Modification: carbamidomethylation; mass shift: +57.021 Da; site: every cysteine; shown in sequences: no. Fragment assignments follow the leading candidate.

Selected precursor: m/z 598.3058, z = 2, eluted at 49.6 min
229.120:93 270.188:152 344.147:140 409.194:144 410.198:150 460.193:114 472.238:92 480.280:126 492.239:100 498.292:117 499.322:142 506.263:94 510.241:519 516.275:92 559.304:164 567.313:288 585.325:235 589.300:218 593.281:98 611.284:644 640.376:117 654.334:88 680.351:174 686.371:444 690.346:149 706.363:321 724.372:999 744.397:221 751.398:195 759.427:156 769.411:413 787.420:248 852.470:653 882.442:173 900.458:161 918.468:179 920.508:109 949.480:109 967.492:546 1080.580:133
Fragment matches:
| m/z | ion |
|---|---|
| 409.194 | y3 |
| 510.241 | y4 |
| 611.284 | y5 |
| 724.372 | y6 |
| 852.470 | y7 |
| 967.492 | y8 |
| 1080.580 | y9 |
| 229.120 | b2 |
| 344.147 | b3 |
| 472.238 | b4 |
| 585.325 | b5 |
| 686.371 | b6 |
| 787.420 | b7 |
| 918.468 | b8 |
| 492.239 | y4-18 |
| 593.281 | y5-18 |
| 706.363 | y6-18 |
| 949.480 | y8-18 |
| 567.313 | b5-18 |
| 769.411 | b7-18 |
| 900.458 | b8-18 |
| 759.427 | a7 |
| 589.300 | prec-18^2+ |
Proposed sequence: DLDKLTTMMK (0.99)
Modified residues: none; Formula: C50H90N12O17S2; Precursor mass error: -1.5 ppm; Explained intensity: 74%; Bond coverage: 8 of 9; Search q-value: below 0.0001; Protein: Apolipoprotein M (LOC116050960, A0A8D0AEG5); Protein positions: 137-146; Measured neutral mass: 1194.597 Da; Order taken from the database: M9-K10

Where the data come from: The proteins were cleaved with trypsin. Instrument used: timsTOF Pro.